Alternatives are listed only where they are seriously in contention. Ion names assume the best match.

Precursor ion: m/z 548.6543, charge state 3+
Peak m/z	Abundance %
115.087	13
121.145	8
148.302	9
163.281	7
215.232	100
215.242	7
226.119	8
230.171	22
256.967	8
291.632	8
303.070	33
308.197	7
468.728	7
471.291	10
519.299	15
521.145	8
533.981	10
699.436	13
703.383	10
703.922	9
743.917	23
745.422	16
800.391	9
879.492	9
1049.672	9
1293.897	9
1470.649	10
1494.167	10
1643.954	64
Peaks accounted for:
471.291: y6^2+
519.299: b3 +(tmt)-TST
703.383: b5 +PS
699.436: y4-NH3
1643.954: precursor
230.171: intact tag
Plausible peptides:
1. (tmt)-TSTPSPQPSK(tmt)R - 60%
Neutral mass: 1642.941 Da

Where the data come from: The sample comes from Homo sapiens. Sample conditions: strain: iPSC line with NKX2-1 GFP and SFTPC tdTomato reporters; material: iPSC-derived alveolar epithelial type 2 cells; genotype: doxycycline-inducible KRAS G12D in AAVS1; extract: whole proteome; tmt mix: doxycycline vs vehicle. Peptides were produced with trypsin as the protease. Run on Q Exactive HF-X. Charge deconvolution was applied to those fragments whose charge was readable.